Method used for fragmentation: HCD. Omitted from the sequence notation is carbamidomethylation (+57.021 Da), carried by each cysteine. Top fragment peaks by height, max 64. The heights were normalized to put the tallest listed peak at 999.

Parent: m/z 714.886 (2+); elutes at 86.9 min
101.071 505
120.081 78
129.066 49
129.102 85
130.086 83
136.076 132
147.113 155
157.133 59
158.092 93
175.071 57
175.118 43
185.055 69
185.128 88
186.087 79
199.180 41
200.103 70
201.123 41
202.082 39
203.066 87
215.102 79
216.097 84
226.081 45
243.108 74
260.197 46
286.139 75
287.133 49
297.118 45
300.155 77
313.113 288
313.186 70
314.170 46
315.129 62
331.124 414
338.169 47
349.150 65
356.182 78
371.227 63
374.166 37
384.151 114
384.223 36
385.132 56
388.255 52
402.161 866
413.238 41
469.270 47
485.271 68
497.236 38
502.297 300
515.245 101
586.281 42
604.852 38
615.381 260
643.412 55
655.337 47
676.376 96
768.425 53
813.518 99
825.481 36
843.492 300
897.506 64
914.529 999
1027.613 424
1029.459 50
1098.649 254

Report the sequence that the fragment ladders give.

Taking the precursor at m/z 714.886 with its charge of 2+, we get a neutral mass of 1427.757 Da.

y ladder as read from the C-terminus, with water plus a proton (19.018) as the base:
y1 147.113: +128.095 = K
y2 260.197: +113.084 = L/I
y3 388.255: +128.058 = Q
y4 502.297: +114.042 = N
y5 615.381: +113.084 = L/I
y7 843.492: +228.111 = a gap, perhaps D + L/I, or E + V, or M + P
y8 914.529: +71.037 = A
y9 1027.613: +113.084 = L/I
y10 1098.649: +71.036 = A
MH+ minus the last y ion: 330.12 = an unresolved gap

b ladder from the N-terminus, baseline proton = 1.007:
b2 203.066: +202.059 = a gap, perhaps A + M, or D + S
b3 331.124: +128.058 = Q
b4 402.161: +71.037 = A
b5 515.245: +113.084 = L/I
b6 586.281: +71.036 = A

Reading, N- to C-terminus: <gap 202.059>QALA<gap 228.111>LNQLK (unresolved stretches are given as masses). L = Leu or Ile.

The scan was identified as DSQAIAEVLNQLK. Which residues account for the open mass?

Gap 202.059 -> DS (202.059)
Gap 228.111 -> EV (228.111)
The peptide's calculated mass is 1427.762 Da.

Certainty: 99%
Identified fragments: [(101.07, "Q immonium"), (129.10, "y1-H2O"), (130.09, "y1-NH3"), (147.11, "y1"), (157.13, "AI-CO internal"), (175.07, "a2"), (185.06, "b2-H2O"), (185.13, "AI internal"), (200.10, "QA internal"), (203.07, "b2"), (216.10, "SQ internal"), (243.11, "NQ internal"), (260.20, "y2"), (287.13, "SQA internal"), (300.16, "AEV internal"), (313.11, "b3-H2O"), (313.19, "QAI internal"), (314.17, "IAE internal"), (331.12, "b3"), (371.23, "y3-NH3"), (374.17, "a4"), (384.15, "b4-H2O"), (384.22, "QAIA internal"), (385.13, "b4-NH3"), (388.26, "y3"), (402.16, "b4"), (413.24, "IAEV internal"), (485.27, "y4-NH3"), (497.24, "b5-H2O"), (502.30, "y4"), (515.25, "b5"), (586.28, "b6"), (604.85, "y11-H2O²⁺"), (615.38, "y5"), (825.48, "y7-H2O"), (843.49, "y7"), (897.51, "y8-NH3"), (914.53, "y8"), (1027.61, "y9"), (1098.65, "y10")]